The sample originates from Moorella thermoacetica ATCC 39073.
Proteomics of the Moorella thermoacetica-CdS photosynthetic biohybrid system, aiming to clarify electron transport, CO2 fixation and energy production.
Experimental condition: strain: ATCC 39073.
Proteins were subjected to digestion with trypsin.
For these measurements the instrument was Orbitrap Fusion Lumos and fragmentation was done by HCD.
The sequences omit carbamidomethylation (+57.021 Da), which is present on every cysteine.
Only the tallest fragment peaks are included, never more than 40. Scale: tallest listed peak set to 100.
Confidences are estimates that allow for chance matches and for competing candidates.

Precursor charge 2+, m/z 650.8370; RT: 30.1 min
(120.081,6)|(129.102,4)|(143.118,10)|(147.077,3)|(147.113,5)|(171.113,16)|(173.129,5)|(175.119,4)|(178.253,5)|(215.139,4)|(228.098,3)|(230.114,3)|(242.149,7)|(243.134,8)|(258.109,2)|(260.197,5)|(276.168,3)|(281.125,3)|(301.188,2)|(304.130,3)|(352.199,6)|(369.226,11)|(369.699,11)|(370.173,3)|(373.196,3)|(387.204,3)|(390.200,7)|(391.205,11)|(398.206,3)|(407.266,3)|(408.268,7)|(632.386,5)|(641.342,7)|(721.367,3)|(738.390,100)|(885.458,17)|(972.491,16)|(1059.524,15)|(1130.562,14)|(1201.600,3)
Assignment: VAASSFPGSQPPR
Est. probability: 99%
Elemental formula: C57H89N17O18
Precursor mass error: +1.8 ppm
Explained intensity: 73%
Backbone bonds with an ion: 9 of 12
Observed mass: 1299.659 Da
Peaks accounted for:
m/z 175.119: y1
m/z 369.226: y3
m/z 641.342: y6
m/z 738.390: y7
m/z 369.699: y7(2+)
m/z 885.458: y8
m/z 972.491: y9
m/z 1059.524: y10
m/z 1130.562: y11
m/z 1201.600: y12
m/z 171.113: b2
m/z 242.149: b3
m/z 352.199: y3-NH3
m/z 721.367: y7-NH3
m/z 398.206: b5-H2O
m/z 143.118: a2
m/z 230.114: internal AAS
m/z 370.173: internal PGSQ
m/z 120.081: immonium F